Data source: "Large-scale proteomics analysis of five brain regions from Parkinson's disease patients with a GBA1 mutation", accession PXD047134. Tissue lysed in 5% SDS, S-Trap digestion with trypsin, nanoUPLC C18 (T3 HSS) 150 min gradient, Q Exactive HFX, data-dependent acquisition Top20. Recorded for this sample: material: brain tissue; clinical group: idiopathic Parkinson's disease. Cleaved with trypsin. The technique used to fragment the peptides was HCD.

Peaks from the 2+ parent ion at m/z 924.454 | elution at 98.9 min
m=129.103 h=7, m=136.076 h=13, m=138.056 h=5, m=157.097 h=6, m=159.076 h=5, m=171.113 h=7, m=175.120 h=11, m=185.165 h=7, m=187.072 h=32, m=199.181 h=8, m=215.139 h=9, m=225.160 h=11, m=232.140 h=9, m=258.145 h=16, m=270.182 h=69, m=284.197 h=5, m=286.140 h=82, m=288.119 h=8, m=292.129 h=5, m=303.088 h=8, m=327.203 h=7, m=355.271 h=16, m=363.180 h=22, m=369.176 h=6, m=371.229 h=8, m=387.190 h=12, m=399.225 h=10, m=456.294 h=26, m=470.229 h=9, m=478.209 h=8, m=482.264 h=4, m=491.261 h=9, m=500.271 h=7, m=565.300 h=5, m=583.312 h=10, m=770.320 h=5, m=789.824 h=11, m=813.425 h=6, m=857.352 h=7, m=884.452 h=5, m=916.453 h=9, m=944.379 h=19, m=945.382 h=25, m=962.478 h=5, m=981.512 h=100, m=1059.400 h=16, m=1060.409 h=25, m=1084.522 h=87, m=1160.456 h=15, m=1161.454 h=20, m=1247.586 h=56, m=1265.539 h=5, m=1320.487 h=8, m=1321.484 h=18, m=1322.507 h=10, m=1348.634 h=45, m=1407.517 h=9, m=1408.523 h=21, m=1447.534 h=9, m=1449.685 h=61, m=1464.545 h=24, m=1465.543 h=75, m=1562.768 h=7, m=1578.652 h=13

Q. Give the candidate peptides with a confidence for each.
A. GEVITTYCPANNEPIAR
How sure: confident
Runners-up: none close

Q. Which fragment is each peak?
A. immonium Y at 136.08; a2 at 159.08; y1 at 175.12; b2 at 187.07; int. IT at 215.14; a3 at 258.15; b3 at 286.14; a4 at 371.23; b4 at 399.23; y4 at 456.29; b5-H2O at 482.26; y9++ at 491.26; b5 at 500.27; b6-H2O at 583.31; y7 at 813.43; y8 at 884.45; y9 at 981.51; y10 at 1084.52; y11 at 1247.59; y12 at 1348.63; y13 at 1449.69; y14 at 1562.77

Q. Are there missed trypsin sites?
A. It has none.